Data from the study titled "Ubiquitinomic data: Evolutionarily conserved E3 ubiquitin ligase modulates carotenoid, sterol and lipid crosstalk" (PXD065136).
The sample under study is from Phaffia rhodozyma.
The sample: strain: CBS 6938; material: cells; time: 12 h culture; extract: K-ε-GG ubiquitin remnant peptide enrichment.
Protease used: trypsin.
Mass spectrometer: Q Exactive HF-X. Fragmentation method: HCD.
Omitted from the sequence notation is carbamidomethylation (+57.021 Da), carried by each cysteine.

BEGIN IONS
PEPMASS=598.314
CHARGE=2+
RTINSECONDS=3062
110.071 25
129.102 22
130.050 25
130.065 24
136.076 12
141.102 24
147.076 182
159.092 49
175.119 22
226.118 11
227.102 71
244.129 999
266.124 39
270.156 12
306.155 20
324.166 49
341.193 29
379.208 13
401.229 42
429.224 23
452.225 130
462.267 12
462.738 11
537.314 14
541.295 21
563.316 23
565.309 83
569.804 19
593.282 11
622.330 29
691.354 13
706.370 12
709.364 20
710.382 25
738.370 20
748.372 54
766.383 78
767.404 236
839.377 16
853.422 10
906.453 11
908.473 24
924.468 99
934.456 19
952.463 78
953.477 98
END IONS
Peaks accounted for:
mz,ion
175.119,y1 +R
462.267,y4 +SVT
563.316,y5 +T
710.382,y6 +F
767.404,y7 +G
953.477,y8 +W
429.224,b2 +K[GG]W
452.225,b7-NH3 2+
401.229,a2
159.092,imm(W)
Best match: K[GG]WGFTSVTR
Confidence in the match: confident, 99%
Modifications: a diglycine remnant of ubiquitin on K1; Elemental formula: C54H82N16O15; Intensity explained: 23%; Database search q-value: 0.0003; From protein: 60s ribosomal protein l10 (A0A0F7SYR7); Location: 170-178; Protein's organism: Phaffia rhodozyma